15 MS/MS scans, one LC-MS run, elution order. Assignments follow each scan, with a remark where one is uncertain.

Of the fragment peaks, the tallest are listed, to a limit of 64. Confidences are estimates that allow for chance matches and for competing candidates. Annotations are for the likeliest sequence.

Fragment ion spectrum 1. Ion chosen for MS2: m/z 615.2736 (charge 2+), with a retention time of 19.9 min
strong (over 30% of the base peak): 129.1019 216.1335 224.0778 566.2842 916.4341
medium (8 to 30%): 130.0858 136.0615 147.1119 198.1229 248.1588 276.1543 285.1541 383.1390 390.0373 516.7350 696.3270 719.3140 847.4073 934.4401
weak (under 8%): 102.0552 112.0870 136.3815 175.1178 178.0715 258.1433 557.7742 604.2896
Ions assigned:
* 102.06 = immonium E
* 129.10 = y1-H2O+
* 130.09 = y1-NH3+
* 147.11 = y1+
* 198.12 = b2-H3PO4+
* 216.13 = internal KS
* 258.14 = y2-H2O+
* 276.15 = y2+
* 285.15 = b3-H3PO4+
* 566.28 = prec-H3PO4++
* 604.29 = y5+
* 719.31 = y6+
* 847.41 = y7+
* 916.43 = y8-H2O+
* 934.44 = y8+
Assignment: S(ph)KSKDQAEEK
How sure: tentative
Also possible: SKS(ph)KDQAEEK [speculative]

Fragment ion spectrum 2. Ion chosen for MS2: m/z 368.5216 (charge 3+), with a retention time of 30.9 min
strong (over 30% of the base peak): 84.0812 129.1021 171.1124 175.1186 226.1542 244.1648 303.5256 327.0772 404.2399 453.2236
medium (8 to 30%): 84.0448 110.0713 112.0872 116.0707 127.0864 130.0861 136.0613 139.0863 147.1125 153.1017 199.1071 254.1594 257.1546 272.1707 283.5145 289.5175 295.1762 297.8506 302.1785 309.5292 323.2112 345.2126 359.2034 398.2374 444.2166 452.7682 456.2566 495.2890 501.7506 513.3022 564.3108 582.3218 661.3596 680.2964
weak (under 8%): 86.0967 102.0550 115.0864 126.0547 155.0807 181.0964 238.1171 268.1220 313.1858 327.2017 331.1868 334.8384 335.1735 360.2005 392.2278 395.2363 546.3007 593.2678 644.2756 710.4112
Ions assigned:
* 84.08 = immonium K-NH3
* 129.10 = y1-H2O+
* 130.09 = y1-NH3+
* 147.11 = y1+
* 171.11 = a2+
* 181.10 = b2-H2O+
* 199.11 = b2+
* 226.15 = y2-H2O+
* 244.16 = y2+
* 257.15 = y5++
* 327.20 = y3-H2O+
* 331.19 = b7-H3PO4++
* 334.84 = y9+++
* 335.17 = y9+++ isotope
* 345.21 = y3+
* 398.24 = y4-H2O+
* 404.24 = y8-H3PO4++
* 444.22 = y8-H2O++
* 452.77 = y9-H3PO4++
* 453.22 = y8++
* 495.29 = y5-H2O+
* 501.75 = y9++
* 513.30 = y5+
* 582.32 = y6-H3PO4+
* 661.36 = b7-H3PO4+
* 680.30 = y6+
* 710.41 = y7-H3PO4+
Assignment: TPPKS(ph)PATPK
How sure: firm
Modified residues: phosphorylation on S5
Chemical formula: C46H79N12O17P
Precursor error: +0.5 ppm

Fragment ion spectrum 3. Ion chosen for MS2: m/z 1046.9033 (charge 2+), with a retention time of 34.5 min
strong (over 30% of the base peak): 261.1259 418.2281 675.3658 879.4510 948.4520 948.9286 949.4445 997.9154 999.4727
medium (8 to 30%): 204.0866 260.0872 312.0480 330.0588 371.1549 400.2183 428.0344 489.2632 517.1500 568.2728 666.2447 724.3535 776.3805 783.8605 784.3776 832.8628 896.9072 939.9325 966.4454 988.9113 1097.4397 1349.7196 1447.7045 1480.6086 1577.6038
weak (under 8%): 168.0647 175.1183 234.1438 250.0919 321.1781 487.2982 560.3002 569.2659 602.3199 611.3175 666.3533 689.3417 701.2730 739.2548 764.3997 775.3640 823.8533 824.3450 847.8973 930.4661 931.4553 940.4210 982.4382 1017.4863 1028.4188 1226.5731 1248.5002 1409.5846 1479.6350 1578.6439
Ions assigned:
* 234.14 = y2+
* 260.09 = b3+
* 321.18 = y3+
* 371.15 = internal PASD
* 400.22 = y4-H2O+
* 418.23 = y4+
* 489.26 = y5+
* 560.30 = y6+
* 666.24 = internal PASDS(ph)K
* 689.34 = y7+
* 701.27 = b8+
* 776.38 = y8+
* 832.86 = y17-H3PO4++
* 997.92 = prec-H3PO4++
* 999.47 = y11-H3PO4+
* 1097.44 = y11+
* 1409.58 = y14-H3PO4+
* 1577.60 = b17-H3PO4+
Assignment: SDGAPASDS(ph)KPGS(ph)SEAAPSSK
How sure: fair
Also possible: SDGAPASDS(ph)KPGSS(ph)EAAPSSK [speculative]

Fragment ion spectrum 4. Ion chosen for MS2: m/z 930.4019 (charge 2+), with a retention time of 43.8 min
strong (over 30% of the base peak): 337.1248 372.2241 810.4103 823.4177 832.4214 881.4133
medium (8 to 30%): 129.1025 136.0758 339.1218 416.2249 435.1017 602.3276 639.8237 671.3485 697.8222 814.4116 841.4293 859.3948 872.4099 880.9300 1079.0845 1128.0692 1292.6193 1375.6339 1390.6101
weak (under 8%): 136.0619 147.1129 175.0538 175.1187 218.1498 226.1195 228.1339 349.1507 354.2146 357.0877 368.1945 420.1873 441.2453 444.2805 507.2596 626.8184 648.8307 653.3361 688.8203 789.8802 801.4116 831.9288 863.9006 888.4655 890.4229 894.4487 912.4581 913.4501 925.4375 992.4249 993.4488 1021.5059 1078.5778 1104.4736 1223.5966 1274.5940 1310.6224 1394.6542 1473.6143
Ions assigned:
* 129.10 = y1-H2O+
* 147.11 = y1+
* 218.15 = y2+
* 226.12 = internal PGA
* 228.13 = b2+
* 354.21 = y4-H2O+
* 368.19 = b4-H3PO4+
* 372.22 = y4+
* 441.25 = y5-H3PO4+
* 648.83 = y13-H3PO4++
* 688.82 = y13-H2O++
* 697.82 = y13++
* 881.41 = prec-H3PO4++
* 1021.51 = b10-H3PO4+
* 1223.60 = b12-H3PO4+
* 1390.61 = b13-H3PO4+
Assignment: LNAS(ph)PAAREETTS(ph)PGAK
How sure: good
Modified residues: phosphorylation on S4 and phosphorylation on S13
Chemical formula: C70H120N22O33P2
Precursor error: +1.6 ppm

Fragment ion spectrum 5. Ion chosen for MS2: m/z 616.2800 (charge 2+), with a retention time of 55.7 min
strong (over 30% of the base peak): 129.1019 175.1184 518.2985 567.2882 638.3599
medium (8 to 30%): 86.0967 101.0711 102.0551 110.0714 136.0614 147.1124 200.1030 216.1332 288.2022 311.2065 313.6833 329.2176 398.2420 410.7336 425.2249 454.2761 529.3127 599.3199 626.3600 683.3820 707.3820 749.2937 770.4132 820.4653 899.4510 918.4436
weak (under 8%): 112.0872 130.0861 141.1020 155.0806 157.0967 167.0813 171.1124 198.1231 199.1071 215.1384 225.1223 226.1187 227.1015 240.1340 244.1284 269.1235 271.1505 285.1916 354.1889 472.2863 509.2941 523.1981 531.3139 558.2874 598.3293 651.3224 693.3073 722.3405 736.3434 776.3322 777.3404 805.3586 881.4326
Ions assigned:
* 86.10 = immonium L/I
* 112.09 = immonium R-NH3
* 175.12 = y1+
* 198.12 = b2-H2O+
* 199.11 = b2-NH3+
* 216.13 = b2+
* 288.20 = y2+
* 311.21 = b3-H2O+
* 329.22 = b3+
* 398.24 = b4-H3PO4+
* 454.28 = y4-H2O+
* 472.29 = y4+
* 567.29 = prec-H3PO4++
* 638.36 = y6-H3PO4+
* 736.34 = y6+
* 805.36 = y7-H3PO4+
* 918.44 = y8-H3PO4+
Assignment: SKLS(ph)PS(ph)PSLR
How sure: good
Also possible: SKLS(ph)PSPS(ph)LR [speculative]
Modified residues: phosphorylation on S4 and phosphorylation on S6
Chemical formula: C46H84N14O21P2
Precursor error: +3.6 ppm

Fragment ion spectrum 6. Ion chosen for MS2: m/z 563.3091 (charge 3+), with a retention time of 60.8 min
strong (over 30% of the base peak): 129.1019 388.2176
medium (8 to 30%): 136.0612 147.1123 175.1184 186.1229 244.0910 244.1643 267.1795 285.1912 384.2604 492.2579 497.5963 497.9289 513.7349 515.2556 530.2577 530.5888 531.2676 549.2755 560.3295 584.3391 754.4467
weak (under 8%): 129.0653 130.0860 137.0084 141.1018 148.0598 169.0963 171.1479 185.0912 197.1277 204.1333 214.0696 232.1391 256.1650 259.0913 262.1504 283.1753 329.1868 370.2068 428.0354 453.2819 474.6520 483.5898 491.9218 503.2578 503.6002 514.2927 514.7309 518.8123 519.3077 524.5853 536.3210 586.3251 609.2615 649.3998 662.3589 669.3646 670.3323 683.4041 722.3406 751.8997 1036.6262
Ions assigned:
* 129.10 = y1-H2O+
* 130.09 = y1-NH3+
* 147.11 = y1+
* 169.10 = b2-NH3+
* 186.12 = b2+
* 204.13 = y2+
* 267.18 = b3-H2O+
* 283.18 = internal PGK
* 285.19 = b3+
* 370.21 = y4-H2O+
* 384.26 = b4+
* 388.22 = y4+
* 453.28 = b5-H2O+
* 503.26 = b10++
* 518.81 = y11++
* 560.33 = y12-H3PO4++
* 584.34 = y6+
* 683.40 = y7+
* 751.90 = y15++
* 754.45 = y8+
Assignment: GKVVST(ph)PGKAVPVPSGK
How sure: good
Also possible: GKVVS(ph)TPGKAVPVPSGK [speculative]
Modified residues: phosphorylation on T6
Chemical formula: C72H127N20O24P
Precursor error: -0.9 ppm
Taxon: Macaca mulatta

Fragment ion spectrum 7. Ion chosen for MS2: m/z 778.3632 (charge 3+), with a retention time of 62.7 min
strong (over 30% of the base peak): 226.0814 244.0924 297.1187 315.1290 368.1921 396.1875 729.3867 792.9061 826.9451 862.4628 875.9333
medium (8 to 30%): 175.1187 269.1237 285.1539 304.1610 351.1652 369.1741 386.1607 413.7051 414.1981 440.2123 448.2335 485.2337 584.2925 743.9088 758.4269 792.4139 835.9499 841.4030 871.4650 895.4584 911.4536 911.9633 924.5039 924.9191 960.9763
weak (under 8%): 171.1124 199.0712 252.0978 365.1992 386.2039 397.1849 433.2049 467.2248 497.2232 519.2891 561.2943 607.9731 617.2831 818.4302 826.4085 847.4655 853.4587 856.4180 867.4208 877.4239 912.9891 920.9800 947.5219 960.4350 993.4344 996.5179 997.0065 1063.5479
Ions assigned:
* 171.11 = internal AV
* 175.12 = y1+
* 226.08 = b2-H2O+
* 244.09 = b2+
* 285.15 = internal NAV
* 297.12 = b3-H2O+
* 304.16 = y2+
* 315.13 = b3+
* 365.20 = y6++
* 386.20 = a4+
* 396.19 = b4-H2O+
* 414.20 = b4+
* 433.20 = y3+
* 448.23 = y8-H3PO4++
* 467.22 = b5-H2O+
* 485.23 = b5+
* 497.22 = y8++
* 561.29 = y4+
* 617.28 = internal PS(ph)PVR
* 729.39 = y6+
* 743.91 = y14-H3PO4++
* 792.91 = y14++
* 875.93 = y16-H3PO4++
* 895.46 = y8-H3PO4+
* 911.45 = y17-H3PO4++
* 911.96 = y17-H3PO4++ isotope
* 924.92 = y16++
* 960.44 = y17++
* 960.98 = y18-H3PO4++
* 993.43 = y8+
* 1063.55 = y10-H3PO4+
Assignment: ENAVAPS(ph)PVRAPAPS(ph)PAKEER
How sure: firm
Modified residues: phosphorylation on S7 and phosphorylation on S15
Chemical formula: C93H155N29O37P2
Precursor error: +2.7 ppm

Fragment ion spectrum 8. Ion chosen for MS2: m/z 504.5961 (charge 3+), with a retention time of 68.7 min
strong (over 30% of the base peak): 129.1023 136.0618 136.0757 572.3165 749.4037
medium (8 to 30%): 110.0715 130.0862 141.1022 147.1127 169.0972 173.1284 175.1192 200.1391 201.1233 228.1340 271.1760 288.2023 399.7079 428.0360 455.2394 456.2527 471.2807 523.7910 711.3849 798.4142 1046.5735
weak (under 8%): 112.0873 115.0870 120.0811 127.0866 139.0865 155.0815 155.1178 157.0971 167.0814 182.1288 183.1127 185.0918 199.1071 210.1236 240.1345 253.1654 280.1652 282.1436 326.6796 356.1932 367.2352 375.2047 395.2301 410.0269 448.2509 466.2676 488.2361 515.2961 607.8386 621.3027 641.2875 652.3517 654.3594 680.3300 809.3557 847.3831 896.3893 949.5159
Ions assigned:
* 110.07 = immonium H
* 112.09 = immonium R-NH3
* 127.09 = b3-H2O++
* 175.12 = y1+
* 182.13 = b2-H2O+
* 183.11 = b2-NH3+
* 200.14 = b2+
* 253.17 = b3-H2O+
* 271.18 = b3+
* 282.14 = internal PPS
* 288.20 = y2+
* 326.68 = y6-H3PO4++
* 375.20 = y7-H3PO4++
* 395.23 = internal PPSL
* 448.25 = b5-NH3+
* 515.30 = y5-H3PO4+
* 523.79 = y10-H3PO4++
* 572.32 = y11-H3PO4++
* 607.84 = y12-H3PO4++
* 621.30 = y11++
* 652.35 = y6-H3PO4+
* 749.40 = y7-H3PO4+
* 847.38 = y7+
* 949.52 = y9-H3PO4+
* 1046.57 = y10-H3PO4+
Assignment: AKAPPSLPHS(ph)ASLR
How sure: fair
Also possible: AKAPPSLPHSAS(ph)LR [speculative]

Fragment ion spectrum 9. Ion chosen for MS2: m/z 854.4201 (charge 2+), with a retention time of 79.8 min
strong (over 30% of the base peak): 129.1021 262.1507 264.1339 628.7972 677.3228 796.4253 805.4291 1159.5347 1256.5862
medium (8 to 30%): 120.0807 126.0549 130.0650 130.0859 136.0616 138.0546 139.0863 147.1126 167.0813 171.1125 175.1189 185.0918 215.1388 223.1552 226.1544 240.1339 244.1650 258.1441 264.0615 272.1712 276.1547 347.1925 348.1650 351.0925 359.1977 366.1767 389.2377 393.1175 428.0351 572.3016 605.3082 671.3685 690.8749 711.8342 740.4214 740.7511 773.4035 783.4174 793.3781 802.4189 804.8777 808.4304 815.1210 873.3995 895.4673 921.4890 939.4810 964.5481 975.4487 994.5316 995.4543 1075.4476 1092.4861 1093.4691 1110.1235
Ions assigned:
* 129.10 = y1-H2O+
* 130.09 = y1-NH3+
* 147.11 = y1+
* 258.14 = y2-H2O+
* 276.15 = y2+
* 347.19 = y3+
* 572.30 = b5+
* 671.37 = b6+
* 805.43 = prec-H3PO4++
* 808.43 = b7+
* 895.47 = b8+
* 939.48 = y9-H3PO4+
* 994.53 = b9+
Assignment: TKENVVHSVT(ph)SVAEK
How sure: good
Also possible: TKENVVHSVTS(ph)VAEK [speculative]; TKENVVHS(ph)VTSVAEK [speculative]
Modified residues: phosphorylation on T10
Chemical formula: C69H119N20O28P
Precursor error: +0.9 ppm

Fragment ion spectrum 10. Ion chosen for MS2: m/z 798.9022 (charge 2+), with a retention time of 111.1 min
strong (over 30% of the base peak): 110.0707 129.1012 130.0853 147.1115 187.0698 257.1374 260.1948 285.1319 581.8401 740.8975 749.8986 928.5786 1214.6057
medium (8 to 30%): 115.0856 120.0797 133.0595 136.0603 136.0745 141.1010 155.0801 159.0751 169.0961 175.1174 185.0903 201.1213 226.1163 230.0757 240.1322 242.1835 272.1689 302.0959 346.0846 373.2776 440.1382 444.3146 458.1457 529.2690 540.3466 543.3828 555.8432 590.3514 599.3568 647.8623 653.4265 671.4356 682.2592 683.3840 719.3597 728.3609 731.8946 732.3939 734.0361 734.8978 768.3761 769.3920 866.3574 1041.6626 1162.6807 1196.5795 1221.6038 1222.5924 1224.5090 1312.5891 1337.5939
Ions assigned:
* 129.10 = y1-H2O+
* 130.09 = y1-NH3+
* 147.11 = y1+
* 159.08 = a2+
* 187.07 = b2+
* 242.18 = y2-H2O+
* 260.19 = y2+
* 302.10 = b3+
* 373.28 = y3+
* 444.31 = y4+
* 458.15 = b5-H3PO4+
* 543.38 = y5+
* 555.84 = y10-H3PO4++
* 599.36 = y11-H3PO4++
* 671.44 = y6+
* 749.90 = prec-H3PO4++
* 928.58 = y8+
* 1041.66 = y9+
* 1224.51 = b11+
* 1337.59 = b12+
Assignment: DADSS(ph)IEKQVALLK
How sure: good
Also possible: DADS(ph)SIEKQVALLK [speculative]
Modified residues: phosphorylation on S5
Chemical formula: C65H114N17O27P
Precursor error: +5.7 ppm

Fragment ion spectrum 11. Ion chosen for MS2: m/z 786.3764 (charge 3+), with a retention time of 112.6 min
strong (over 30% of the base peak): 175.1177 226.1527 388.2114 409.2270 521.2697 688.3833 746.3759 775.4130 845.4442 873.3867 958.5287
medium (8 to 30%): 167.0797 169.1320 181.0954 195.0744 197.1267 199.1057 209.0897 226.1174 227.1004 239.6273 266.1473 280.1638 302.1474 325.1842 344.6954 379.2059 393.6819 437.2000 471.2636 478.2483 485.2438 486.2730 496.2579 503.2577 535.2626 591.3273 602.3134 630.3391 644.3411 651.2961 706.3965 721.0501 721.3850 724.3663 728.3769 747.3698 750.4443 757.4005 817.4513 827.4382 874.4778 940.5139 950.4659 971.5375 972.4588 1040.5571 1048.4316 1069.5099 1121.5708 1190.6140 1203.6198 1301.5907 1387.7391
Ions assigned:
* 169.13 = internal PV-CO
* 175.12 = y1+
* 181.10 = a2+
* 197.13 = internal PV
* 209.09 = b2+
* 226.12 = internal PQ
* 226.15 = internal PK
* 239.63 = y4-H3PO4++
* 325.18 = internal PQV
* 344.70 = y6-H3PO4++
* 388.21 = y7-H3PO4++
* 393.68 = y6++
* 409.23 = y3+
* 437.20 = y7++
* 478.25 = y4-H3PO4+
* 486.27 = y9-H3PO4++
* 503.26 = b5-H2O+
* 521.27 = b5+
* 535.26 = y9++
* 591.33 = y5-H3PO4+
* 644.34 = b12-H3PO4++
* 651.30 = y11-H3PO4++
* 688.38 = y6-H3PO4+
* 746.38 = b7+
* 775.41 = y7-H3PO4+
* 817.45 = a8+
* 827.44 = b8-H2O+
* 845.44 = b8+
* 873.39 = y7+
* 874.48 = y8-H3PO4+
* 940.51 = b9-H2O+
* 958.53 = b9+
* 971.54 = y9-H3PO4+
* 972.46 = y8+
* 1069.51 = y9+
* 1190.61 = b11-H3PO4+
* 1301.59 = y11-H3PO4+
Assignment: (pyro)-QPPKSPQVLYS(ph)PVSPLS(ph)PHR
How sure: firm
Modified residues: cyclisation to pyroglutamate on the N-terminus, phosphorylation on S11 and phosphorylation on S17
Chemical formula: C101H159N27O34P2
Precursor error: +2.4 ppm

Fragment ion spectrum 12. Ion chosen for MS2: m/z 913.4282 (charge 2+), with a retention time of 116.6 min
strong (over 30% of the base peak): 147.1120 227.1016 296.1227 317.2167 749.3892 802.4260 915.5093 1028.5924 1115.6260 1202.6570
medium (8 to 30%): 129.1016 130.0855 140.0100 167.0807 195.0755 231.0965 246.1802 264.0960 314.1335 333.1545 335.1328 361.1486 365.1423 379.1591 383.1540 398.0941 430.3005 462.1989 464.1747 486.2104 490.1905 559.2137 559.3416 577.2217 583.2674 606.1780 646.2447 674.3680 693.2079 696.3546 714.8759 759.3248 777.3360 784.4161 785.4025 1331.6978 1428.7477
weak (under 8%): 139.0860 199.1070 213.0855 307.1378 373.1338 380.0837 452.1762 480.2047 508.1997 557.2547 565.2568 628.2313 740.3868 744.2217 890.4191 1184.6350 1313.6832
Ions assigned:
* 129.10 = y1-H2O+
* 130.09 = y1-NH3+
* 147.11 = y1+
* 199.11 = internal PE-CO
* 213.09 = b2-H2O+
* 227.10 = internal PE
* 231.10 = b2+
* 246.18 = y2+
* 296.12 = internal PES-H2O
* 314.13 = internal PES
* 317.22 = y3+
* 373.13 = internal QDE
* 380.08 = b3-H2O+
* 398.09 = b3+
* 430.30 = y4+
* 559.34 = y5+
* 606.18 = b5-H2O+
* 674.37 = y6+
* 693.21 = b6-H2O+
* 714.88 = y13++
* 749.39 = y14-H3PO4++
* 784.42 = y7-H2O+
* 785.40 = y7-NH3+
* 802.43 = y7+
* 915.51 = y8+
* 1028.59 = y9+
* 1115.63 = y10+
* 1184.64 = y11-H2O+
* 1202.66 = y11+
* 1313.68 = y12-H2O+
* 1331.70 = y12+
* 1428.75 = y13+
Assignment: ETS(ph)PESSLIQDEIAVK
How sure: firm
Modified residues: phosphorylation on S3
Chemical formula: C74H125N18O33P
Precursor error: +1.3 ppm

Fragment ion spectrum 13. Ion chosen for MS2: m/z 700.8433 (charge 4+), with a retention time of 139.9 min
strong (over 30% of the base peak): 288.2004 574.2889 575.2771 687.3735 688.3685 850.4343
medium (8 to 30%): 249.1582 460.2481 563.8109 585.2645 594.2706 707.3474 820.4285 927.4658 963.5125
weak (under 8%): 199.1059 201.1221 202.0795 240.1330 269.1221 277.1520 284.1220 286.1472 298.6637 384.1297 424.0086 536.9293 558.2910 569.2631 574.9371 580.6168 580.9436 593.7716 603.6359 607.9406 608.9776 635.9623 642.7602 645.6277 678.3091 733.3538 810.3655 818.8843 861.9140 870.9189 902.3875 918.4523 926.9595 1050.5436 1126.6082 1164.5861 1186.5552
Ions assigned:
* 201.12 = internal SL
* 202.08 = internal NS
* 249.16 = internal LY-CO
* 269.12 = b2-NH3+
* 277.15 = internal LY
* 286.15 = b2+
* 288.20 = y2+
* 298.66 = b5++
* 460.25 = y4+
* 574.29 = y5+
* 585.26 = b10-H3PO4++
* 687.37 = y6+
* 810.37 = b14-NH3++
* 850.43 = y7+
* 926.96 = b17-H3PO4++
* 963.51 = y8+
* 1050.54 = y9+
* 1164.59 = y10+
Assignment: ERPGRYPS(ph)EDKGLANSLYLNGDLR
How sure: good
Modified residues: phosphorylation on S8
Chemical formula: C117H187N36O42P
Precursor error: +3.6 ppm

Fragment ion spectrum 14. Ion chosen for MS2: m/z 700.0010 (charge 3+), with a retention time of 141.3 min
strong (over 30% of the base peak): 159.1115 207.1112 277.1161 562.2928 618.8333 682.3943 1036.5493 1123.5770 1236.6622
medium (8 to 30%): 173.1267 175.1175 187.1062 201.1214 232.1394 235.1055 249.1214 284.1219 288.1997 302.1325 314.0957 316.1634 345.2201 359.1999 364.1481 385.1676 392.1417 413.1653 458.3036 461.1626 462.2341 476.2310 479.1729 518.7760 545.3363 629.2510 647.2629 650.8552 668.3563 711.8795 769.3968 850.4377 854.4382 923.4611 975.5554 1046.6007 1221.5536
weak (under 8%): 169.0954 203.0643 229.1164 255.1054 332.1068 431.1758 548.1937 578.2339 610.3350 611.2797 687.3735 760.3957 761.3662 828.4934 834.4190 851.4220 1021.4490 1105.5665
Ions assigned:
* 159.11 = a2+
* 169.10 = b2-H2O+
* 173.13 = internal IS-CO
* 175.12 = y1+
* 187.11 = b2+
* 201.12 = internal IS
* 203.06 = internal DS
* 207.11 = internal SF-CO
* 232.14 = y2+
* 235.11 = internal SF
* 249.12 = internal FE-CO
* 277.12 = internal FE
* 284.12 = internal DSV-H2O
* 302.13 = internal DSV
* 314.10 = internal EDS-H2O
* 316.16 = b3-H2O+
* 332.11 = internal EDS
* 345.22 = y3+
* 364.15 = internal SFE
* 392.14 = internal FED
* 431.18 = internal EDSV
* 458.30 = y4+
* 462.23 = y9-H3PO4++
* 479.17 = internal SFED
* 518.78 = y10-H3PO4++
* 545.34 = y5+
* 562.29 = y11-H3PO4++
* 611.28 = y11++
* 618.83 = y12-H3PO4++
* 647.26 = b6-H2O+
* 682.39 = y6+
* 711.88 = y14-H3PO4++
* 769.40 = y15-H3PO4++
* 854.44 = y8+
* 923.46 = y9-H3PO4+
* 1036.55 = y10-H3PO4+
* 1123.58 = y11-H3PO4+
* 1221.55 = y11+
* 1236.66 = y12-H3PO4+
Assignment: VSFEDSVISLS(ph)GDHSIIGR
How sure: firm
Modified residues: phosphorylation on S11
Chemical formula: C87H141N24O34P
Precursor error: +1.5 ppm

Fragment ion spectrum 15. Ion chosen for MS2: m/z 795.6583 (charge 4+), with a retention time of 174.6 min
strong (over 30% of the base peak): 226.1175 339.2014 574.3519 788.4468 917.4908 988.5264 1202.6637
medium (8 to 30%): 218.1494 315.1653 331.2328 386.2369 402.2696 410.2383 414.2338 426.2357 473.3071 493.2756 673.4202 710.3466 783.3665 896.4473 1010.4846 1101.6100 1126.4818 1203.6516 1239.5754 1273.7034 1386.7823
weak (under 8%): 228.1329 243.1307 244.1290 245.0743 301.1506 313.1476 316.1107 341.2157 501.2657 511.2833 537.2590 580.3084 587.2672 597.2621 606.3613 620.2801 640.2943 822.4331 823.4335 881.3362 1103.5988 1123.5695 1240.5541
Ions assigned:
* 218.15 = y2+
* 226.12 = internal PQ
* 228.13 = internal IN
* 244.13 = internal TAA
* 245.07 = internal ED
* 301.15 = internal SNV
* 313.15 = internal SPQ
* 315.17 = b3+
* 316.11 = internal AED
* 331.23 = y3+
* 339.20 = internal PQL
* 341.22 = internal INL
* 386.24 = a4+
* 402.27 = y4+
* 410.24 = internal PQLA
* 414.23 = b4+
* 426.24 = internal SPQL
* 473.31 = y5+
* 501.27 = b5+
* 511.28 = internal PQLAT
* 574.35 = y6+
* 673.42 = y7+
* 788.45 = y8+
* 881.34 = b9-H2O+
* 917.49 = y9+
* 988.53 = y10+
* 1101.61 = y11+
* 1126.48 = b11+
* 1202.66 = y12+
* 1273.70 = y13+
* 1386.78 = y14+
Assignment: LSNVSSS(ph)GSINLLESPQLATLAEDVTAALAK
How sure: tentative
Also possible: LSNVSS(ph)SGSINLLESPQLATLAEDVTAALAK [speculative]; LSNVSSSGS(ph)INLLESPQLATLAEDVTAALAK [speculative]

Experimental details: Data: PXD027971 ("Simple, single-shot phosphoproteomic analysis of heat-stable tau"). Organisms in this study: Macaca mulatta and Rattus norvegicus. Conditions of this sample: material: dorsolateral prefrontal cortex; time: 25.3 years of age; age group: aged; extract: heat-stable fraction, TiO2 phosphopeptide enrichment. Proteins were digested with trypsin. MS/MS acquired on Q Exactive.